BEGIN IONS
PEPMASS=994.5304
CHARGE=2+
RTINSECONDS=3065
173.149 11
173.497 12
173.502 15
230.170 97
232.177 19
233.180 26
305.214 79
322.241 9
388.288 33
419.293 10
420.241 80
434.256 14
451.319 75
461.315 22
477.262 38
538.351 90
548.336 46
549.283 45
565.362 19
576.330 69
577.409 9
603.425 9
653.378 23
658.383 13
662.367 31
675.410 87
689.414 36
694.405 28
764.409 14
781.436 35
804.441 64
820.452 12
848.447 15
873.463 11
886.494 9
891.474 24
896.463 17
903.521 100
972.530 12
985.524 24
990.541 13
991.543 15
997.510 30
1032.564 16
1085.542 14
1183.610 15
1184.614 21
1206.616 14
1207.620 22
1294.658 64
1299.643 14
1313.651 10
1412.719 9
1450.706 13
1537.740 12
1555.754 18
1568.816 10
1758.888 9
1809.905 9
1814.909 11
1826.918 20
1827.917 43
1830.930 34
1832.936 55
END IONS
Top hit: [TMTpro]-RVDIDEFDENK[TMTpro]
Estimated probability: 0.95
Modified residues: a TMTpro tag on the N-terminus and a TMTpro tag on K11
Molecular formula: C74[13C]14H140N18[15N]4O29
Bond coverage: 7 of 10
Source protein: Actin-related protein 2/3 complex subunit 5-like protein (Arpc5l, A1L108)
Position in protein: 12-22
Neutral mass: 1987.046 Da
Residues whose order the peaks leave open: V2-D3, I4-D5, F7-D8
Ions assigned: 451.32 = y1; 565.36 = y2; 694.41 = y3; 1085.54 = y6; 1313.65 = y8; 461.32 = b1; 675.41 = b3; 903.52 = b5; 1032.56 = b6; 1294.66 = b8; 1537.74 = b10; 548.34 = y2-NH3; 658.38 = b3-NH3; 886.49 = b5-NH3; 985.52 = p-H2O 2+; 305.21 = whole tag
Looks chimeric with: [TMTpro]-DGVLDSVTDQDSK[TMTpro] (2+, m/z 994.03): 477.26 = b2; 538.35 = y2; 576.33 = b3; 653.38 = y3; 689.41 = b4; 781.44 = y4; 804.44 = b5; 891.47 = b6; 896.46 = y5; 990.54 = b7; 997.51 = y6; 1183.61 = y8; 1206.62 = b9

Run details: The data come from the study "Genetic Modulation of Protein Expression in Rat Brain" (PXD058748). The sample derives from Rattus norvegicus. The sample: material: whole brain. Protease for the digest: trypsin. Spectra were acquired by HCD fragmentation; the instrument was Orbitrap Fusion.